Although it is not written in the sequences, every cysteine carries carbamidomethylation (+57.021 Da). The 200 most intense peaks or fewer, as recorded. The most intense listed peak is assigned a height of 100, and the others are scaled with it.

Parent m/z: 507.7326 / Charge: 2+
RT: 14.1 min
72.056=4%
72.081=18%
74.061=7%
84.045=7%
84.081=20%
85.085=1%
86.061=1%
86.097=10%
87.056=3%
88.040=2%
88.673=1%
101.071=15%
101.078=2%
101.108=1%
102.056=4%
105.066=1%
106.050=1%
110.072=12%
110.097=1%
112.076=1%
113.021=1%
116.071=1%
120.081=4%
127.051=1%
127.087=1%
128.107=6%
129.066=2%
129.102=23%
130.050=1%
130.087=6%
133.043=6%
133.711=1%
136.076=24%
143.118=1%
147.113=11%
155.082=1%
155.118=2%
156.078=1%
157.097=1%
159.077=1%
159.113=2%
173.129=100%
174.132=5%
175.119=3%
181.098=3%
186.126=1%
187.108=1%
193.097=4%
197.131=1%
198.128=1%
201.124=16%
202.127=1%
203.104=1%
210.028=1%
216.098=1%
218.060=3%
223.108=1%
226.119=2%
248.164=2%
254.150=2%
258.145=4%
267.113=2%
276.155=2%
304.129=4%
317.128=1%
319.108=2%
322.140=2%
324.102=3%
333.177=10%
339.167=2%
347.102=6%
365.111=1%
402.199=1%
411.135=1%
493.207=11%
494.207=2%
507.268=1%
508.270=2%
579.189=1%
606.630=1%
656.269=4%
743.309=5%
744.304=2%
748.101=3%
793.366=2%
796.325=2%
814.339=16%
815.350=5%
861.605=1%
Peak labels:
y1+ +K	147.11
y2+ +E	276.16
y3+ +G	333.18
y4+ +C	493.21
y5+ +Y	656.27
y6+ +S	743.31
y7+ +A	814.34
b2+ +TV	201.12
y1-H2O+	129.10
y1-NH3+	130.09
y2-H2O+	258.15
y7-H2O+	796.33
b3-H2O+	254.15
a1+	74.06
a2+	173.13
int AS	159.08
int CG	218.06
int ASY-H2O	304.13
int ASY	322.14
int YC	324.10
int CGE	347.10
int SYC	411.14
immonium V	72.08
immonium E-H2O	84.05
immonium K-NH3	84.08
immonium K	101.11
immonium E	102.06
immonium C(cam)	133.04
immonium Y	136.08
immonium K-NH3 isotope	85.09
a2+ isotope	174.13
b2+ isotope	202.13
y4+ isotope	494.21
Putative peptide: TVASYCGEK
Est. probability: 0.99
Could also be: none
Mods: only the fixed ones
Precursor mass error: +1.8 ppm
Explained intensity: 71%
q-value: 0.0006
Residues whose order the peaks leave open: T1-V2

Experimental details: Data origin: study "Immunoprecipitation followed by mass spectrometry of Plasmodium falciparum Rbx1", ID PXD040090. Organism: Plasmodium falciparum 3D7. Recorded for this sample: genotype: episomal PfRbx1-myc expression; treatment: Myc-Trap immunoprecipitation; extract: anti-Myc immunoprecipitate eluate. Proteins were proteolysed with trypsin. Instrument = Q Exactive HF; fragmentation = HCD.